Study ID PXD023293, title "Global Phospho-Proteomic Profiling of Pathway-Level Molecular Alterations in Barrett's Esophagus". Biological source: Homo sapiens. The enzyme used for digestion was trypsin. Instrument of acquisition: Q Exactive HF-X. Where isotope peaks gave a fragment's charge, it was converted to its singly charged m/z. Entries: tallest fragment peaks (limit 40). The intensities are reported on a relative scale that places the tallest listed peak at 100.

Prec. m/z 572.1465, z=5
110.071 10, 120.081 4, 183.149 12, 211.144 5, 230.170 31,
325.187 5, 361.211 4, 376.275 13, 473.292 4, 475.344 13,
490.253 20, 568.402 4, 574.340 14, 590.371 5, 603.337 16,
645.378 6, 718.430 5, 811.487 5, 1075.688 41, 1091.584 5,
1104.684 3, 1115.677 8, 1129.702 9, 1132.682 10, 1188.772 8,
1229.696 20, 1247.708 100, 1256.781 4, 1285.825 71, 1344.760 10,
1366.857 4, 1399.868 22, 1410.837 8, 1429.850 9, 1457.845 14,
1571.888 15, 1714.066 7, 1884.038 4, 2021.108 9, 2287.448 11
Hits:
#1 [TMT6plex]-MEIATK[TMT6plex]DPLNPIK[TMT6plex]QDVK[TMT6plex] (prob. 99%)
Mods: a TMT 6/10/11-plex tag on the N-terminus, a TMT 6/10/11-plex tag on K6, a TMT 6/10/11-plex tag on K13 and a TMT 6/10/11-plex tag on K17 | Chemical formula: C117[13C]16H226N26[15N]4O35S | Calculated mass: 2855.6966 Da | Precursor mass error: -0.2 ppm | Explained intensity: 86% | Backbone bonds with an ion: 14 of 16 | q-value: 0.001 | From protein: Inorganic pyrophosphatase (PPA1, Q15181) | Protein positions: 58-74 | Species: Homo sapiens | Order not shown by the fragments: A4-K6
Peak labels:
183.149 internal PL-28
211.144 internal PL
230.170 intact tag
325.187 internal PLN
361.211 b1
376.275 y1
473.292 internal K[TMT6plex]D
475.344 y2
490.253 b2
568.402 internal PIK[TMT6plex]
574.340 internal TK[TMT6plex]D
590.371 y3
603.337 b3
645.378 internal ATK[TMT6plex]D
718.430 y4
811.487 internal PIK[TMT6plex]QD
1075.688 y5
1104.684 a6
1132.682 b6
1188.772 y6
1229.696 b7-18
1247.708 b7
1285.825 y7
1344.760 b8
1399.868 y8
1429.850 a9
1457.845 b9
1571.888 b10